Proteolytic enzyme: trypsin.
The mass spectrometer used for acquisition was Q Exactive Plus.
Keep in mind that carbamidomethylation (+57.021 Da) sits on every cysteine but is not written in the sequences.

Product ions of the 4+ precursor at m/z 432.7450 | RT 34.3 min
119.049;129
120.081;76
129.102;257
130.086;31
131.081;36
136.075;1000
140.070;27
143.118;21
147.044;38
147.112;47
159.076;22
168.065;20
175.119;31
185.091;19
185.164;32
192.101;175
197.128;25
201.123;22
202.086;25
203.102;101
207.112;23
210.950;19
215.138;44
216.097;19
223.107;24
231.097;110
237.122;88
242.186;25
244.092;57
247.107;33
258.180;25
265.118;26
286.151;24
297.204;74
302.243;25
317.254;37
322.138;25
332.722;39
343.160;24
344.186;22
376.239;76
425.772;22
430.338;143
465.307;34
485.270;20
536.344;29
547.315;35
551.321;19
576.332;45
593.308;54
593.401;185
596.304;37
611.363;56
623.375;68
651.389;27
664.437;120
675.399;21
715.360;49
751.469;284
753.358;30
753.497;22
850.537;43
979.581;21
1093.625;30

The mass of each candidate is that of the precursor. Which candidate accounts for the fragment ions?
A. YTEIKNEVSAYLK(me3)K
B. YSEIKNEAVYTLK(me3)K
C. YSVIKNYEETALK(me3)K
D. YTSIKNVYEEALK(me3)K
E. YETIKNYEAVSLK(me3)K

Answer: A

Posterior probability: 90%
Fragment assignments:
ion	m/z
y1-H2O	129.10
y1-NH3	130.09
internal SA-CO	131.08
immonium Y	136.08
y1	147.11
internal SA	159.08
internal TE-CO	203.10
internal NE-CO	216.10
internal TE	231.10
a2	237.12
internal IK	242.19
internal NE	244.09
b2-H2O	247.11
b2	265.12
y4²⁺	297.20
y2	317.25
internal SAY	322.14
y5²⁺	332.72
internal NEV	343.16
y6²⁺	376.24
y7²⁺	425.77
y3	430.34
internal EIKN	485.27
y9²⁺	547.32
y4	593.40
y10²⁺	611.36
y5	664.44
y6	751.47
y7	850.54
y8	979.58
y9	1093.63